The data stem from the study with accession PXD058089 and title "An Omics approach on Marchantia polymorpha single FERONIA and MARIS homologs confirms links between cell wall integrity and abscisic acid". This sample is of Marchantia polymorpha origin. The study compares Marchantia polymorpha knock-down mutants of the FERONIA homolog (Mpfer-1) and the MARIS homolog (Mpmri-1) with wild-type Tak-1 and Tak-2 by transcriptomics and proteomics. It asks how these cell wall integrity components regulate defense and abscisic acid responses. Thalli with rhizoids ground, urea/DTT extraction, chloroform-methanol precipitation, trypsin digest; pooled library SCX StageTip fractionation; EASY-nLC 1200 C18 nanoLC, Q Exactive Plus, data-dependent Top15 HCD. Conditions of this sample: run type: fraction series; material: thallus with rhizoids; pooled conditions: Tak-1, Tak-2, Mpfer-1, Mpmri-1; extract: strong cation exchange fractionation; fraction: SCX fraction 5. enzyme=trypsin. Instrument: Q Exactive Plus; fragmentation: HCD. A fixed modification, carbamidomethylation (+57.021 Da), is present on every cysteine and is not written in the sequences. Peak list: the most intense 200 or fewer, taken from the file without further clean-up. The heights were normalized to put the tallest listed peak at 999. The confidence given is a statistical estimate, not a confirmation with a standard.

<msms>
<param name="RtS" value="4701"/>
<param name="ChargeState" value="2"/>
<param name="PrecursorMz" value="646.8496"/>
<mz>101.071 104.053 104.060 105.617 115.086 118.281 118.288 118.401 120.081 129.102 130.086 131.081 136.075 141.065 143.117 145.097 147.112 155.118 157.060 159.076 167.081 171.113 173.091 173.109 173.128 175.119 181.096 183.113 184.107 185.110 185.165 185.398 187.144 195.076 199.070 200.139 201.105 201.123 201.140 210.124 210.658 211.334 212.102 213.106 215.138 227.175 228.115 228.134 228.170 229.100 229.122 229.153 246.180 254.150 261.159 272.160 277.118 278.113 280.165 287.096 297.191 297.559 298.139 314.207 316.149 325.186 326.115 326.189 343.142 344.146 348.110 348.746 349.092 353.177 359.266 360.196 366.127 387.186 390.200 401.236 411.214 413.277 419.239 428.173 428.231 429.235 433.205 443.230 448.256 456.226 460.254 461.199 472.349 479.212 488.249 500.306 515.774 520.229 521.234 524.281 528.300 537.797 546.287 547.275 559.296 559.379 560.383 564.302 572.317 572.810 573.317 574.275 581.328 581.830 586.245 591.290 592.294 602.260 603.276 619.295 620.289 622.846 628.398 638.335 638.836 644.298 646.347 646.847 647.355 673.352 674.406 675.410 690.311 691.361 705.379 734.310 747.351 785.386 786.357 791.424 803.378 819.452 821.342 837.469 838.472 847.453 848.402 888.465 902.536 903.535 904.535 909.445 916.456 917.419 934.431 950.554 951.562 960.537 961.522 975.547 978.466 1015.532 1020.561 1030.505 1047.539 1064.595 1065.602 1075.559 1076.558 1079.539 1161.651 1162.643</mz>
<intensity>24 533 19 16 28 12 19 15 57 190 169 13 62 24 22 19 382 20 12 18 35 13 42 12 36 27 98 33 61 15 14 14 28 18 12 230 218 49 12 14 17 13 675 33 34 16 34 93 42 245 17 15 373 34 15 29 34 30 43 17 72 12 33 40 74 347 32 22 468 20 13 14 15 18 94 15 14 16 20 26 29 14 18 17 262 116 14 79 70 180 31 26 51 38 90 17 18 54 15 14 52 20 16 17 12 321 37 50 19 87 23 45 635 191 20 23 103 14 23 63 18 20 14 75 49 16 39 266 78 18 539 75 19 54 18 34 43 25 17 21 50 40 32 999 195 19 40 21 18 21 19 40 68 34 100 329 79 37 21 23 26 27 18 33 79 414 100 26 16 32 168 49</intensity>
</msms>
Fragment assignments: y1 = 147.112, y2 = 246.180, y3 = 359.266, y4 = 472.349, y5 = 559.379, y6 = 674.406, y7 = 837.469, y7^2+ = 419.239, y8 = 950.554, y9 = 1064.595, y10 = 1161.651, y10^2+ = 581.328, b2 = 229.100, b3 = 343.142, b4 = 456.226, b5 = 619.295, b6 = 734.310, b7 = 821.342, b8 = 934.431, y1-H2O = 129.102, y1-NH3 = 130.086, y2-H2O = 228.170, y2-NH3 = 229.153, y7-H2O = 819.452, y10-H2O^2+ = 572.317, y10-NH3^2+ = 572.810, b3-NH3 = 326.115, b5-NH3 = 602.260, a2 = 201.105, a4 = 428.231, a5 = 591.290, parent-NH3^2+ = 638.335, parent^2+ = 646.847, SL-CO internal = 173.128, SL-H2O internal = 183.113, PN-CO internal = 184.107, NI-CO internal = 200.139, SL internal = 201.123, PN internal = 212.102, LI internal = 227.175, NI internal = 228.134, N(+0.98)SL-H2O internal = 298.139, SLI internal = 314.207, N(+0.98)SL internal = 316.149, PNI internal = 325.186, YN(+0.98)S internal = 366.127, SLIV internal = 413.277, N(+0.98)SLI internal = 429.235, IYN(+0.98)S internal = 479.212, PNIY internal = 488.249, PNIYN(+0.98) internal = 603.276, PNIYN(+0.98)S internal = 690.311, Imm-M = 104.053, Imm-Y = 136.075, PN-CO internal isotope = 185.110, PN internal isotope = 213.106, PNI internal isotope = 326.189, b3 isotope = 344.146, y5 isotope = 560.383, y10^2+ isotope = 581.830, parent-NH3^2+ isotope = 638.836, parent^2+ isotope = 647.355, y6 isotope = 675.410, y7 isotope = 838.472, y8 isotope = 951.562, y9 isotope = 1065.602
Possible peptides: {"MPNIYN(+0.98)SLIVK": "99%"}
Modified residues: deamidation on N6
Molecular formula: C59H97N13O17S
Monoisotopic mass: 1291.6846 Da
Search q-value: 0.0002
Protein's organism: Marchantia polymorpha